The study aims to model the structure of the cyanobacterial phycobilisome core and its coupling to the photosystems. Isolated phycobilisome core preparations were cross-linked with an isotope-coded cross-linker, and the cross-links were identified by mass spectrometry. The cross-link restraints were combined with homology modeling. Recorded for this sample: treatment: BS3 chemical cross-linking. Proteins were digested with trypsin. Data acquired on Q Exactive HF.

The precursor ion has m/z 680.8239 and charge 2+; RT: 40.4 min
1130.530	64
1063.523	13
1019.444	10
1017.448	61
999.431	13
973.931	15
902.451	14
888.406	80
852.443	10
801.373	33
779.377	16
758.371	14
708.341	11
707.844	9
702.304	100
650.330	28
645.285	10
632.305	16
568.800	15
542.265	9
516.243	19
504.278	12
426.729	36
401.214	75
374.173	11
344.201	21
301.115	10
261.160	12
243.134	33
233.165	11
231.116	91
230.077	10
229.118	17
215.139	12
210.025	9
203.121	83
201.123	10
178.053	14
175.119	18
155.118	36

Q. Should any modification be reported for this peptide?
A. No modification to report.

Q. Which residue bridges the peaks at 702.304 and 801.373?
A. The interval measures 99.069 and matches valine (V), residue mass 99.068.

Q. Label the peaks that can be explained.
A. 175.119 y1 +R | 401.214 y3 +PE | 516.243 y4 +D | 645.285 y5 +E | 702.304 y6 +G | 801.373 y7 +V | 888.406 y8 +S | 1017.448 y9 +E | 1130.530 y10 +L | 231.116 b2 +VM | 344.201 b3 +L | 999.431 y9-H2O | 542.265 b5-H2O | 203.121 a2 | 215.139 internal LE-CO | 243.134 internal LE | 374.173 internal MLE

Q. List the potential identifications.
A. VMLESVGEDPER
Estimated probability: 99%
Alternative assignments: n/a

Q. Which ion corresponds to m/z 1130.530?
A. The signal at m/z 1130.530 is annotated y10: the last 10 residues (LESVGEDPER), charge 1+.

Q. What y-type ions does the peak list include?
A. y1, y3, y4, y5, y6, y7, y8, y9 and y10.

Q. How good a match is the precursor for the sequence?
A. Calc. m/z 680.8243, error -0.6 ppm.

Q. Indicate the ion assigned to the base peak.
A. You are looking at y6 at m/z 702.304, which corresponds to the last 6 residues (GEDPER), charge 1+.